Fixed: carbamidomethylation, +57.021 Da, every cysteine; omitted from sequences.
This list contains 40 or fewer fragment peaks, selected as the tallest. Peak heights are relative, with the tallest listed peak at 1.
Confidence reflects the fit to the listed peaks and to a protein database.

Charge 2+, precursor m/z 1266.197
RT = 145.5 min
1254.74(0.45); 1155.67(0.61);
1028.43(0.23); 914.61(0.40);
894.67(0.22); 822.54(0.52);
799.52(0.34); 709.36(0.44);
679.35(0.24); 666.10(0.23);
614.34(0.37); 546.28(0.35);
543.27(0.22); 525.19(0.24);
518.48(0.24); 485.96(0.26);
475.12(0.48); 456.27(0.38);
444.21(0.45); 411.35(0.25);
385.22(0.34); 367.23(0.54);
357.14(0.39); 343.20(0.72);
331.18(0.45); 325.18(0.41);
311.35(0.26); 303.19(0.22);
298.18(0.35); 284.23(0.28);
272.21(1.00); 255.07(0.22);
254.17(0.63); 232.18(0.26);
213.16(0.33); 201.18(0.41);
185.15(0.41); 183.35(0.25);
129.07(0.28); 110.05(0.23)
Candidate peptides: {"AISLAPDFDYALVQIDGQAVILAK": "99%"}
Modified residues: none | Molecular formula: C117H187N27O35 | Calculated monoisotopic mass: 2530.3683 Da | Matched intensity: 46% | Backbone bonds with an ion: 12 of 23 | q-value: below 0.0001 | Order not fixed by the main ion series: A1-I2, P6-L12, Q14-I15, G17-Q18, L22-K24
Ions assigned: 272.21 b3, 254.17 b3-18, 1155.67 y11, 367.23 b4-18, 331.18 y3, 444.21 y4, 1254.74 y12, 185.15 b2, 914.61 y9, 456.27 b5, 614.34 y6, 799.52 y8, 385.22 b4, 129.07 y1-18, 543.27 y5

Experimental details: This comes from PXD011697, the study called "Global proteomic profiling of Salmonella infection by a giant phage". The sample derives from Salmonella phage SPN3US. Sample conditions: material: cells; medium: M9CA medium with glucose. Digested with trypsin. What were the spectra measured on? Orbitrap Fusion Lumos. Fragment m/z values are accurate only to about 0.5.